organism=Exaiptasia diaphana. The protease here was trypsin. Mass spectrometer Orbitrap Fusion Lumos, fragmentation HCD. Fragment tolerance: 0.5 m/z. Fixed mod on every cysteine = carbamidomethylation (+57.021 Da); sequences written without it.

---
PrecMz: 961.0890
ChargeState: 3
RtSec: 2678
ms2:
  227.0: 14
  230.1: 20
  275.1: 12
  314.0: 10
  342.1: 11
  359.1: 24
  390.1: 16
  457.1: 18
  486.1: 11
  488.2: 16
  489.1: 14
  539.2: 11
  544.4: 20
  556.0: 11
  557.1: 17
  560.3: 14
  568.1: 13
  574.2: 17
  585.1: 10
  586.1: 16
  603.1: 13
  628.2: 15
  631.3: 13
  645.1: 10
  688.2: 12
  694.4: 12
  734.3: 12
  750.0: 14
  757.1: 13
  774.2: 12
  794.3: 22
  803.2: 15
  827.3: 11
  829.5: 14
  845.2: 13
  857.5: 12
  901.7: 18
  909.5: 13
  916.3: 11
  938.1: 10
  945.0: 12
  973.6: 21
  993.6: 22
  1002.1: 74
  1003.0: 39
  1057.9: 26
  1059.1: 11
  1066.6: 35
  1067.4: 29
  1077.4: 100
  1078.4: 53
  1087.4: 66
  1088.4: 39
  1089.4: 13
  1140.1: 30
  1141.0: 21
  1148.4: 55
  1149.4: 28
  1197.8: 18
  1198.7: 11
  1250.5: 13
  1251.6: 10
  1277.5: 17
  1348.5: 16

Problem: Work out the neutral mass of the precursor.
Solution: By the relation M = (m/z − 1.00728) × 3, M is 2880.245 Da.

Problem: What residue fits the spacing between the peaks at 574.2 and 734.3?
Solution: They sit 160.1 apart, and that matches cysteine (C) with carbamidomethylation (residue mass 160.0).

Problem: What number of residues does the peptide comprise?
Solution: 26 residues long.

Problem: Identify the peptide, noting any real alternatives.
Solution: (ac)-SDNEDFEGGSSGAAQHYPQQCSALRK (confidence 0.99)

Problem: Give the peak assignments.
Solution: 1002.1 (y19(2+)) | 1087.4 (y9) | 1088.4 (y9 isotope) | 1066.6 (y20(2+)) | 1140.1 (y21(2+)) | 359.1 (b3) | 794.3 (y13(2+)) | 973.6 (y18(2+)) | 544.4 (y9(2+)) | 901.7 (y16(2+)) | 1197.8 (y22(2+) or b22(2+)) | 574.2 (y5) | 586.1 (b5-17) | 488.2 (b4) | 750.0 (b6) | 829.5 (y14(2+)) | 227.0 (b2-18) | 603.1 (b5) | 1250.5 (y10) | 945.0 (y17(2+)) | 694.4 (y11(2+)) | 734.3 (y6) | 342.1 (b3-17) | 585.1 (b5-18) | 1251.6 (y10 isotope)

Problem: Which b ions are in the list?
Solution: b3, b4, b5 and b6.

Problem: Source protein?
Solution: Eukaryotic translation initiation factor 5A (A0A913YV48), residues 2 to 27.

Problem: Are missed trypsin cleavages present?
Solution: Missed after R25; count 1.

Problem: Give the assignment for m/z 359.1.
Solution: Ion: b3. m/z: 359.1. Corresponds to the first 3 residues (SDN), charge 1+.